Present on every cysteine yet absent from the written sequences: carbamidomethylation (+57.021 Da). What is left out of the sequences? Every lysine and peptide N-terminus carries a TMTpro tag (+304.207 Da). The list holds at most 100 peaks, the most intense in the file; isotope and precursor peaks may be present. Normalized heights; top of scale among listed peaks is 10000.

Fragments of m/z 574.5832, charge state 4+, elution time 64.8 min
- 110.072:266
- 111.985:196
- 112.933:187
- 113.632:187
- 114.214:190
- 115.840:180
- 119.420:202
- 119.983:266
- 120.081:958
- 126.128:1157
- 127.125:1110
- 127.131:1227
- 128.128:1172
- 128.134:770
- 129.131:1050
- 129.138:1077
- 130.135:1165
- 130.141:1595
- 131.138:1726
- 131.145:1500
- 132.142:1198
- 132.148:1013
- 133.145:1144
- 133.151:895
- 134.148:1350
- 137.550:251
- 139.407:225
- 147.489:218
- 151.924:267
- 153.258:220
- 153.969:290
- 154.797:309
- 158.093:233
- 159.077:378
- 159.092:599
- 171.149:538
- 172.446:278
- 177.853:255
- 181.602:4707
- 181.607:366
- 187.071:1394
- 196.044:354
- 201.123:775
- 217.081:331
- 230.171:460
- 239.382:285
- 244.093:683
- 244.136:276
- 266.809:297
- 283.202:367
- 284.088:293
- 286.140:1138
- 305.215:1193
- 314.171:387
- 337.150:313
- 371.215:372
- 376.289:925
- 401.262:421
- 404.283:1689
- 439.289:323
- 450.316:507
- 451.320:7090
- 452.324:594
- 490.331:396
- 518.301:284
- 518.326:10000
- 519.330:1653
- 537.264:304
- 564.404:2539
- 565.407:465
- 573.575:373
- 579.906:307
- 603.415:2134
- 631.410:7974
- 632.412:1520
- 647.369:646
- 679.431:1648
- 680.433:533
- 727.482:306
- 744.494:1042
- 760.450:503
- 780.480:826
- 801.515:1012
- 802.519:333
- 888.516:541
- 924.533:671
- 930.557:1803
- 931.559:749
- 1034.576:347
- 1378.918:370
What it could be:
#1 VNIIGEVVDQGSTDLK [99%]
PTMs: only the fixed ones; Precursor error: +2.5 ppm; Matched intensity: 78%; Backbone bonds with an ion: 11 of 15; Source protein: Gamma-adducin (Add3, Q9QYB5); Organism: Mus musculus; Order taken from the database: V7-Q10, G11-S12
Annotation:
  126.128 reporter
  127.125 reporter
  127.131 reporter
  128.128 reporter
  128.134 reporter
  129.131 reporter
  129.138 reporter
  130.135 reporter
  130.141 reporter
  131.138 reporter
  131.145 reporter
  132.142 reporter
  132.148 reporter
  133.145 reporter
  133.151 reporter
  134.148 reporter
  159.077 GE-CO internal
  187.071 GE internal
  217.081 TD internal
  244.093 DQ internal
  286.140 GEV internal
  305.215 whole tag
  314.171 VVD internal
  376.289 a1
  404.283 b1
  451.320 y1
  452.324 y1 M+1
  490.331 a2
  518.326 b2
  519.330 b2 M+1
  564.404 y2
  565.407 y2 M+1
  603.415 a3
  631.410 b3
  632.412 b3 M+1
  679.431 y3
  680.433 y3 M+1
  744.494 b4
  780.480 y4
  801.515 b5
  802.519 b5 M+1
  924.533 y6
  930.557 b6
  931.559 b6 M+1
  1034.576 y7-H2O

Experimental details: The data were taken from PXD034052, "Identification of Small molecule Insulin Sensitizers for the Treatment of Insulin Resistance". Origin (species): Mus musculus. Sample details: multiplex: pooled TMTpro-16plex channels of mixed experimental conditions. Digest: trypsin. Acquisition details: instrument Orbitrap Eclipse, fragmentation HCD.